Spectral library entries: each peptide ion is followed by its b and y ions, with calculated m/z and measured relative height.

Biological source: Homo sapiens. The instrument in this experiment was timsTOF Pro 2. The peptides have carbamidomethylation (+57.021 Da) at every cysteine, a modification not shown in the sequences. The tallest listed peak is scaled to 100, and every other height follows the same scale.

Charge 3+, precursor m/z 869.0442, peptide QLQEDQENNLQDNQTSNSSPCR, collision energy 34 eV
370.208 : 67 b3+;
432.202 : 93 y3+;
499.251 : 31 b4+;
518.727 : 100 y9++;
519.234 : 67 y4+;
606.266 : 34 y5+;
633.262 : 77 y11++;
720.309 : 80 y6+;
742.337 : 34 b6+;
753.834 : 66 y13++;
807.341 : 52 y7+;
871.379 : 44 b7+;
908.389 : 57 y8+;
985.422 : 12 b8+;
1036.448 : 47 y9+;
1099.465 : 20 b9+;
1150.491 : 29 y10+;
1265.517 : 40 y11+;
1393.576 : 34 y12+;
1455.635 : 44 b12+

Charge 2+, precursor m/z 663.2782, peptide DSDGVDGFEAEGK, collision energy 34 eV
204.134 : 72 y2+;
318.093 : 47 b3+;
333.177 : 56 y3+;
375.115 : 40 b4+;
404.214 : 100 y4+;
474.183 : 58 b5+;
533.257 : 53 y5+;
589.210 : 39 b6+;
646.231 : 44 b7+;
680.325 : 50 y6+;
737.346 : 46 y7+;
852.373 : 92 y8+;
922.342 : 17 b9+;
951.442 : 36 y9+;
1008.463 : 56 y10+;
1123.490 : 41 y11+

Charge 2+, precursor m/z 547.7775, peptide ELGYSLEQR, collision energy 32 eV
300.155 : 80 b3+;
545.304 : 27 y4+;
632.336 : 100 y5+;
795.400 : 30 y6+;
852.421 : 47 y7+

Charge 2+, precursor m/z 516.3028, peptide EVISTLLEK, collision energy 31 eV
276.155 : 79 y2+;
389.239 : 100 y3+;
502.324 : 57 y4+;
603.371 : 24 y5+;
690.403 : 71 y6+;
756.450 : 44 b7+;
803.487 : 77 y7+;
902.556 : 38 y8+

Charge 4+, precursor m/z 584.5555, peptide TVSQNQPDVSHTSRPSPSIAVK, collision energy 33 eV
246.181 : 65 y2+;
430.302 : 83 y4+;
517.334 : 39 y5+;
571.830 : 96 y11++;
614.387 : 100 y6+;
658.315 : 34 b6+;
683.875 : 47 y13++;
733.410 : 48 y14++;
755.368 : 46 b7+;
790.923 : 64 y15++;
839.450 : 95 y16++;
903.479 : 53 y17++;
960.500 : 66 y18++;
969.464 : 65 b9+;
1041.605 : 59 y10+

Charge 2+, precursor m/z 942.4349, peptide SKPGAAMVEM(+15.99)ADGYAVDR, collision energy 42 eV
389.214 : 100 y3+;
643.323 : 59 b7+;
680.336 : 35 y6+;
742.392 : 61 b8+;
795.363 : 39 y7+;
866.400 : 62 y8+;
871.434 : 59 b9+;
1018.470 : 39 b10+;
1241.547 : 50 y11+

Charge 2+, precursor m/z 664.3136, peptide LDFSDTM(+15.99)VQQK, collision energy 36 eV
229.118 : 100 b2+;
275.171 : 79 y2+;
376.187 : 68 b3+;
403.230 : 84 y3+;
463.219 : 33 b4+;
502.298 : 66 y4+;
578.246 : 64 b5+;
649.334 : 84 y5+;
750.381 : 65 y6+;
826.329 : 26 b7+;
865.408 : 17 y7+;
925.397 : 37 b8+;
952.440 : 83 y8+;
1053.456 : 51 b9+;
1099.509 : 25 y9+;
1214.536 : 22 y10+

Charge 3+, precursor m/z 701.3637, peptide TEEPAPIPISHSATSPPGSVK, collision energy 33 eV
360.140 : 56 b3+;
390.235 : 63 y4+;
457.193 : 57 b4+;
528.230 : 50 b5+;
682.862 : 100 y14++;
739.404 : 63 y15++;
823.449 : 52 y17++;
871.975 : 41 y18++;
936.497 : 38 y19++

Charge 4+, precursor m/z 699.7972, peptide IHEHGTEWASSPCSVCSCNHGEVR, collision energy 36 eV
274.187 : 56 y2+;
299.159 : 64 y5++;
338.164 : 71 b6++;
380.193 : 23 b3+;
460.251 : 42 y4+;
495.725 : 75 b8++;
517.252 : 46 b4+;
531.244 : 68 b9++;
559.727 : 66 y9++;
597.310 : 46 y5+;
609.261 : 56 y10++;
652.777 : 52 y11++;
675.321 : 42 b6+;
711.353 : 46 y6+;
732.792 : 14 y12++;
746.817 : 64 b13++;
781.319 : 85 y13++;
804.363 : 100 b7+;
824.835 : 55 y14++;
868.351 : 58 y15++;
871.384 : 62 y7+;
903.869 : 50 y16++;
958.416 : 37 y8+;
990.443 : 70 b8+;
1061.480 : 43 b9+;
1118.447 : 42 y9+;
1148.512 : 34 b10+;
1235.544 : 26 b11+;
1304.547 : 36 y11+;
1464.578 : 6 y12+

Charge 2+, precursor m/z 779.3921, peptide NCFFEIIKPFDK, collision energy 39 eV
275.081 : 99 b2+;
409.208 : 97 y3+;
422.149 : 57 b3+;
506.261 : 65 y4+;
569.218 : 68 b4+;
634.356 : 84 y5+;
698.260 : 84 b5+;
747.440 : 91 y6+;
811.344 : 100 b6+;
860.524 : 65 y7+;
924.428 : 59 b7+;
989.567 : 58 y8+;
1136.635 : 53 y9+;
1283.703 : 72 y10+

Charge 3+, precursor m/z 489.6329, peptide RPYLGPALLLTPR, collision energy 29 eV
272.172 : 56 y2+;
342.695 : 100 b6++;
373.219 : 65 y3+;
486.303 : 78 y4+;
587.330 : 40 b5+;
599.388 : 71 y5+;
712.472 : 65 y6+;
755.420 : 60 b7+;
868.504 : 88 b8+;
880.561 : 65 y8+;
937.583 : 56 y9+

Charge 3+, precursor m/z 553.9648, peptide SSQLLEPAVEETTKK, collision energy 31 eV
275.208 : 30 y2+;
368.198 : 13 y6++;
376.255 : 28 y3+;
416.214 : 31 b4+;
477.303 : 55 y4+;
501.777 : 100 y9++;
606.346 : 42 y5+;
622.840 : 50 y11++;
658.341 : 21 b6+;
679.382 : 25 y12++;
735.388 : 45 y6+;
743.412 : 70 y13++;
757.391 : 19 b14++;
826.430 : 18 b8+;
834.457 : 42 y7+;
905.494 : 15 y8+;
1002.547 : 56 y9+;
1131.589 : 8 y10+